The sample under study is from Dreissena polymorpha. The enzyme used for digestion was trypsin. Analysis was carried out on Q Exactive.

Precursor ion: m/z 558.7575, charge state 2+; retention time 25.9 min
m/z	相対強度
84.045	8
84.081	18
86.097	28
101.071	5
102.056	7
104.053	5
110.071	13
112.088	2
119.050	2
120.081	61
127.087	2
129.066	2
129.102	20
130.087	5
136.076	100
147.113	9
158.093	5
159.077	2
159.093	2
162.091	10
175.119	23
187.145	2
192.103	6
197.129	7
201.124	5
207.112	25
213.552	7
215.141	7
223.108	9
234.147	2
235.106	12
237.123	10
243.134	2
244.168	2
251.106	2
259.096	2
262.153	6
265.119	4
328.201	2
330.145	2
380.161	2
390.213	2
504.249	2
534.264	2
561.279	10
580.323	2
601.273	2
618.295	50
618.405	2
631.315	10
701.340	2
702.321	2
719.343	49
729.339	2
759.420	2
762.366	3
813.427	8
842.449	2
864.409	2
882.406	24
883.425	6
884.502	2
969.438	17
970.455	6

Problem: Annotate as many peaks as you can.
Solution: 175.119 = y1+ | 262.153 = y2+ | 390.213 = y3+ | 504.249 = y4+ | 561.279 = y5+ | 618.295 = y6+ | 719.343 = y7+ | 882.406 = y8+ | 969.438 = y9+ | 235.106 = b2+ | 158.093 = y1-NH3+ | 601.273 = y6-NH3+ | 701.340 = y7-H2O+ | 702.321 = y7-NH3+ | 864.409 = y8-H2O+ | 380.161 = b3-H2O+ | 207.112 = a2+ | 159.077 = TG internal | 237.123 = YT-CO internal | 265.119 = YT internal | 84.045 = imm(Q-NH3) | 101.071 = imm(Q) | 112.088 = imm(R-NH3) | 120.081 = imm(F) | 136.076 = imm(Y)

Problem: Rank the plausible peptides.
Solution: FSYTGGNQSR (almost certain)

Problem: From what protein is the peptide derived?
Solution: Uncharacterized protein (DPMN_075657, A0A9D4BF36), residues 192 to 201.

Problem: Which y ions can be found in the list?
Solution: y1, y2, y3, y4, y5, y6, y7, y8 and y9.